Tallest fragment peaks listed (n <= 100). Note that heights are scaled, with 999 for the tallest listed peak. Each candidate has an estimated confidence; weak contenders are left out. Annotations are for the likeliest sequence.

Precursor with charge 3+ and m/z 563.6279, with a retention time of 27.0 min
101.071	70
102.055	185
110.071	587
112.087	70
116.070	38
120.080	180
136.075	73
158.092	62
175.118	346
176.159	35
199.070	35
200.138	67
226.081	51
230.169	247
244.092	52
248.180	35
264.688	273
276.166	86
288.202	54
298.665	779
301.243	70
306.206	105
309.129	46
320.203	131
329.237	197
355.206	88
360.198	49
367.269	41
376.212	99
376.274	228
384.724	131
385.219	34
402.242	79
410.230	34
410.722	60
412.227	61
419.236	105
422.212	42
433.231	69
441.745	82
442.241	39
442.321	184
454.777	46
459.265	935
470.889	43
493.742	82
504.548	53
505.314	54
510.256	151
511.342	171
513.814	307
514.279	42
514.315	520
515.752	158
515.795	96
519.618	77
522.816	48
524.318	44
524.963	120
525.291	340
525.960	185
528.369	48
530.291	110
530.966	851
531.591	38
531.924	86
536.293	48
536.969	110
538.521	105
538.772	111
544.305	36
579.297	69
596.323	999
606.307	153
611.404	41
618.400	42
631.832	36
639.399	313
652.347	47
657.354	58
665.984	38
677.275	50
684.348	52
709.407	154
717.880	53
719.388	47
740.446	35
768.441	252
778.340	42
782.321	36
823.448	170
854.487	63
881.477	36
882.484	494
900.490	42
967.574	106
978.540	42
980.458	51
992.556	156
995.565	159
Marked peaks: 101.071 imm Q | 102.055 imm E | 110.071 imm H | 112.087 imm R-NH3 | 158.092 y1-NH3 | 175.118 y1 | 226.081 internal EN-H2O | 230.169 cleaved tag | 244.092 internal EN | 288.202 y2 | 298.665 y5++ | 301.243 a1 | 309.129 internal HGN | 329.237 b1 | 355.206 y6++ | 385.219 y3-NH3 | 402.242 y3 | 412.227 y7++ | 422.212 internal NIHG | 442.241 y4-NH3 | 442.321 b2 | 459.265 y4 | 511.342 b3-H3PO4 | 530.966 parent-H3PO4+++ | 579.297 y5-NH3 | 596.323 y5 | 631.832 y11-H3PO4++ | 639.399 b4-H3PO4 | 652.347 b10-H3PO4++ | 709.407 y6 | 768.441 b5-H3PO4 | 823.448 y7 | 882.484 b6-H3PO4 | 980.458 b6 | 995.565 b7-H3PO4
Putative IDs:
1) (tmt)-VLS(ph)QENIHGNIR	0.99
PTMs: a TMT 6/10/11-plex tag on the N-terminus and phosphorylation on S3 | Molecular formula: C66[13C]4H119N21[15N]O24P | Mass error: +0.5 ppm | Share of listed intensity explained: 57% | Bonds covered: 9 of 11 | Protein's organism: Danio rerio | Order not fixed by the main ion series: S3-E5

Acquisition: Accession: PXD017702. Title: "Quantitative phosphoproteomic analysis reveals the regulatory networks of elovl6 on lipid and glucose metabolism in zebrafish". The sample was taken from Danio rerio. Protease: trypsin. Peptides were fragmented with HCD and the spectra were recorded on Q Exactive Plus.